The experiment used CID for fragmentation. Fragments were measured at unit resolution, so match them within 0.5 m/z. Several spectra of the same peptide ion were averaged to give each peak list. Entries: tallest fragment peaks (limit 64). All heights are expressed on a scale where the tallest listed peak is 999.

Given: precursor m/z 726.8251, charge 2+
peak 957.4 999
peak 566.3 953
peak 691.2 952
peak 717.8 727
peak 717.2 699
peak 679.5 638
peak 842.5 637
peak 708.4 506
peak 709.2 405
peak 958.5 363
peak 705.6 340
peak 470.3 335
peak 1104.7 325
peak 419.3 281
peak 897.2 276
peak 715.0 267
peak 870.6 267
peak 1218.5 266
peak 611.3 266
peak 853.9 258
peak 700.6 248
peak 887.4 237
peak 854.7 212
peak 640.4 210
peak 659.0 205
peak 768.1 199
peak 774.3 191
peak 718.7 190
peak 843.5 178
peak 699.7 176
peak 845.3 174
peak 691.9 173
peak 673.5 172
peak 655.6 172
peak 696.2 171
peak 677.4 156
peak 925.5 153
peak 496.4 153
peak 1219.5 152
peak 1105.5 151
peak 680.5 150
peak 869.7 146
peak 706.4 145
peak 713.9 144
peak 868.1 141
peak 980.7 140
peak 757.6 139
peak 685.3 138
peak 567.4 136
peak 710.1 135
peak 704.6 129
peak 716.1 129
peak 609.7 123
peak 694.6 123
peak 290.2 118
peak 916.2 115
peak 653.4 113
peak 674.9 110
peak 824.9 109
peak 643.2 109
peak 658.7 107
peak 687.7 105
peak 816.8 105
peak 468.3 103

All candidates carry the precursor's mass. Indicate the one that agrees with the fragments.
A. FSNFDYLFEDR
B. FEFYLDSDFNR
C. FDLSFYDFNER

It is A, FSNFDYLFEDR. b and y ions matched to peaks: 14 for A, 2 for B and 3 for C.

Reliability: very high
Peak assignments: 290.2: y2, 419.3: y3, 468.3: a4, 496.4: b4, 566.3: y4, 567.4: y4 13C, 611.3: b5, 653.4: y10++, 679.5: y5, 680.5: y5 13C, 717.8: p-H2O++, 774.3: b6, 842.5: y6, 843.5: y6 13C, 887.4: b7, 957.4: y7, 958.5: y7 13C, 1104.7: y8, 1105.5: y8 13C, 1218.5: y9, 1219.5: y9 13C